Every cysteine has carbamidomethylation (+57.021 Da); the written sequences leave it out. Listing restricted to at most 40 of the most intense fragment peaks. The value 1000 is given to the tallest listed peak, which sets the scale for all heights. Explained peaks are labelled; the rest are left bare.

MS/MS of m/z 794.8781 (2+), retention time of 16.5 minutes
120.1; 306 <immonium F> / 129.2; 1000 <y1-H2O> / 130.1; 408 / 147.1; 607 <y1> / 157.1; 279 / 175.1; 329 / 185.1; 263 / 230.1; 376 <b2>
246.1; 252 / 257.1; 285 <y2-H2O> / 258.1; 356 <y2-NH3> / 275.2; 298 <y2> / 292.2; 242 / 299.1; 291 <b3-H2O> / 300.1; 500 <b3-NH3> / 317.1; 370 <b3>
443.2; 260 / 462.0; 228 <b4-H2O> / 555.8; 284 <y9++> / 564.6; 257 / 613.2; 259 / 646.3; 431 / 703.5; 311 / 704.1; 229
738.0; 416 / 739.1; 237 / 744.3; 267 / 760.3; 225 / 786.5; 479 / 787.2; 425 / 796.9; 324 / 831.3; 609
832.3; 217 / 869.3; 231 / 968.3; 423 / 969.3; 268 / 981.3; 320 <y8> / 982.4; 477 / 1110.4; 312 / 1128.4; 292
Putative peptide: DNSYKLESETFQK - confident
Calculated monoisotopic mass: 1587.7417 Da
Intensity explained: 37%
Bonds covered: 6 of 12
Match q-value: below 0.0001
Measured neutral mass: 1587.742 Da

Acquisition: The study's record names Drosophila melanogaster and Homo sapiens. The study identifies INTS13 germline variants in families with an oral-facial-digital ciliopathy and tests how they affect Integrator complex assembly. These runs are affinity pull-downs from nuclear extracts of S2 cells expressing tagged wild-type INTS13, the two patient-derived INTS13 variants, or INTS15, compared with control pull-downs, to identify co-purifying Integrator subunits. The sample: strain: S2. Proteins were subjected to digestion with trypsin. Data acquired on Orbitrap Fusion. The fragment scans are low resolution (about ±0.5 m/z).